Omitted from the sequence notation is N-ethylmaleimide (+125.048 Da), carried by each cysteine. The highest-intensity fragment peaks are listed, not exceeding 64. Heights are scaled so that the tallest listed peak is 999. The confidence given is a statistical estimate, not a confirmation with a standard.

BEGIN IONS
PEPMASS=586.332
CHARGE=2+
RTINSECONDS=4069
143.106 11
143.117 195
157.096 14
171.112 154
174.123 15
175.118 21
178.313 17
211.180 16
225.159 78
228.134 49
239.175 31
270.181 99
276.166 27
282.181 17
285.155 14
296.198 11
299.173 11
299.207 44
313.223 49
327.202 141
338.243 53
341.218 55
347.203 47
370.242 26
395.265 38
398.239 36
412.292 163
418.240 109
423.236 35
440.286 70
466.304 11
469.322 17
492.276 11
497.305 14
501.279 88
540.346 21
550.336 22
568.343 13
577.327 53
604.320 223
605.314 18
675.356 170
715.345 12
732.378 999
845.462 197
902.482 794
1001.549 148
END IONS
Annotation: a2 (143.117); VG internal (157.096); b2 (171.112); y1 (175.118); GLG internal (228.134); b3 (270.181); y2 (276.166); GLGA internal (299.173); a4 (299.207); b4 (327.202); y3 (347.203); a5 (412.292); y4 (418.240); y8(2+) (423.236); b5 (440.286); y10-18(2+) (492.276); b6 (497.305); y10(2+) (501.279); a7 (540.346); b7-18 (550.336); b7 (568.343); parent-18(2+) (577.327); y5 (604.320); y6 (675.356); y7-17 (715.345); y7 (732.378); y8 (845.462); y9 (902.482); y10 (1001.549)
First choice: GLVGLGAWAATR
Estimated probability: 0.99
Alternative assignments: none close
PTMs: none
Intensity explained: 88%
Cleavages seen: 10 of 11
Specificity: one end was not made by the enzyme
Order not shown by the fragments: G1-L2

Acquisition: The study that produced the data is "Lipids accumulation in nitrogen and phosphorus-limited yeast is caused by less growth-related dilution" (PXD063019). The study's record names Yarrowia lipolytica and Rhodotorula toruloides. The sample: strain: IFO0880; material: cells; method: label-free data-dependent acquisition, Orbitrap Fusion Lumos. Proteolysis: trypsin. Fragmentation method: HCD.